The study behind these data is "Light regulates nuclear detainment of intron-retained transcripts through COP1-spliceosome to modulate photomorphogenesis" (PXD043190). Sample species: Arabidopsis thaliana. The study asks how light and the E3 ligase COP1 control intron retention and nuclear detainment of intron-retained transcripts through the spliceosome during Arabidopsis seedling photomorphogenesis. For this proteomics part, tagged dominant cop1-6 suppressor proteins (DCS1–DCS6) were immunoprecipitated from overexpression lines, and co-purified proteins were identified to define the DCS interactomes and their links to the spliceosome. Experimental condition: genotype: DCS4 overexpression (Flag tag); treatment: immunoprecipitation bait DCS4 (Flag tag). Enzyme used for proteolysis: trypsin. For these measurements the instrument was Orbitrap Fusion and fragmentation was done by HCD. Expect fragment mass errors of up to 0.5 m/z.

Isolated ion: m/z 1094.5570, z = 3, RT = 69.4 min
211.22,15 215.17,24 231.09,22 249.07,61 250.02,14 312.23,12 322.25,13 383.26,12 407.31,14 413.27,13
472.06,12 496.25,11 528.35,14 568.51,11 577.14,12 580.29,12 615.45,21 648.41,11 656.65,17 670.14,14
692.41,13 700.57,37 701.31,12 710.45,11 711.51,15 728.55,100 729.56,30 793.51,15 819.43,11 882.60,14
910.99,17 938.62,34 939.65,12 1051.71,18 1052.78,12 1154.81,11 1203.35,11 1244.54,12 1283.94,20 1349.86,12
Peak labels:
- 231.09: y2-H2O
- 249.07: y2
- 413.27: b8²⁺
- 577.14: b11²⁺
- 615.45: b6
- 700.57: a7
- 710.45: b7-H2O
- 711.51: b7-NH3
- 728.55: b7
- 729.56: b7 M+1
- 938.62: b9
- 939.65: b9 M+1
- 1051.71: b10
- 1052.78: b10 M+1
- 1283.94: b12
Match: KGSITQIPILTMPNDDITHPTPDLTGYITE 0.90
Theoretical neutral mass: 3280.6537 Da
Mass error: -1.4 ppm
Share of listed intensity explained: 56%
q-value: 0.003
Measured neutral mass: 3280.649 Da
Specificity: one end was not made by the enzyme
Residues the ladder does not order: K1-Q6, P13-I28, T29-E30